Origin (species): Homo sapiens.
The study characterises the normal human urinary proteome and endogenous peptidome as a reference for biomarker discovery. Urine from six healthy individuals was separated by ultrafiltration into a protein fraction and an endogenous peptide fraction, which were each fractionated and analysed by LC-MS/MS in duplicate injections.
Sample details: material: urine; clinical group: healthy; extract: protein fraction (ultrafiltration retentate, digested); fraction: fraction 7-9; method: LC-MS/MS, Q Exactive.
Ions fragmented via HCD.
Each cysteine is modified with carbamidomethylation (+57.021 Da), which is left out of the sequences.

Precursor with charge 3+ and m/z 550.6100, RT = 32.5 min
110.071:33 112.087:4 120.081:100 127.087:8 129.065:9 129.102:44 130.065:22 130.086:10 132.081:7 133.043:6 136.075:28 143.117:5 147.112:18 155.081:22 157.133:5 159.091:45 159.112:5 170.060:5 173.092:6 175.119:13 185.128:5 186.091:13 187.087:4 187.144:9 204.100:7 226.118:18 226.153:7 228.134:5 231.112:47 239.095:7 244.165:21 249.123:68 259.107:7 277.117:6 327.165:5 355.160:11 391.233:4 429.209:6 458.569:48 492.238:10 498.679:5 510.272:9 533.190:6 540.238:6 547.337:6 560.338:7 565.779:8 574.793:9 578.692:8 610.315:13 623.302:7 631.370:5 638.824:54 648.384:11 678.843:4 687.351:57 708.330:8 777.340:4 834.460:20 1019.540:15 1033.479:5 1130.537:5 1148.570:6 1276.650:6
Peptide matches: {"EFPGAEGQWTRFPK": "high"}
Modified residues: none
Chemical formula: C77H108N20O21
Mass error: +5.1 ppm
Matched intensity: 68%
Protein match: Neurexin-1 (NRXN1, Q9ULB1)
Organism: Homo sapiens
Measured neutral mass: 1648.808 Da
Order not shown by the fragments: E1-F2, G7-Q8
Fragment ions: {"112.09": "imm R-NH3", "120.08": "imm F", "127.09": "int PG-CO", "129.07": "int GA", "129.10": "y1-H2O", "130.09": "y1-NH3", "147.11": "y1", "155.08": "int PG", "159.09": "imm W", "226.12": "int PGA", "226.15": "y2-H2O", "244.17": "y2", "249.12": "a2", "259.11": "b2-H2O", "277.12": "b2", "355.16": "int PGAE", "391.23": "y3", "458.57": "y12³⁺", "510.27": "y8²⁺", "540.24": "int PGAEGQ", "547.34": "y4", "574.79": "y9²⁺", "610.32": "y10²⁺", "638.82": "y11²⁺", "648.38": "y5", "678.84": "y12-NH3²⁺", "687.35": "y12²⁺", "834.46": "y6", "1019.54": "y8", "1148.57": "y9", "1276.65": "y11"}